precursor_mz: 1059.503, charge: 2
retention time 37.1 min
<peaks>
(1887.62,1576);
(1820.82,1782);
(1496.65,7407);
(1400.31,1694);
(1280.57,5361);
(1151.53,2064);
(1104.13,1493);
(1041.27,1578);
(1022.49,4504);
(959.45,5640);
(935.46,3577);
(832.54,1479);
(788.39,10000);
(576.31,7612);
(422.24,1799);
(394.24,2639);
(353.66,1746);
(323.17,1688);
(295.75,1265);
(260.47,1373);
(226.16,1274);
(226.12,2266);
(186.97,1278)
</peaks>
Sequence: TVPAGPVSEEESFPDSAVSGR
How sure: highly likely, 90%
Competing matches: none
Modified residues: none | Molecular formula: C90H140N24O35 | Intensity explained: 76% | Bonds covered: 9 of 20 | Measured neutral mass: 2116.991 Da | Order not shown by the fragments: T1-V2, A4-V7, S8-E9, P14-D15, S16-R21
Assigned peaks:
ion	m/z
y8	788.39
y6	576.31
y14	1496.65
y19 2+	959.45
y12	1280.57
y10	1022.49
y9	935.46
int(PAG)	226.12
y11	1151.53
int(PAGPV)	422.24
y18	1820.82
int(PAGP)	323.17

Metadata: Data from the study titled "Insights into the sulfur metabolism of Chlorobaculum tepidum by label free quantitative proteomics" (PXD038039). Material from Chlorobaculum tepidum TLS was analysed. Sample conditions: material: extracellular sulfur globules; time: 20 hours post incubation. Proteolysis was carried out with trypsin. How were the ions fragmented? By HCD.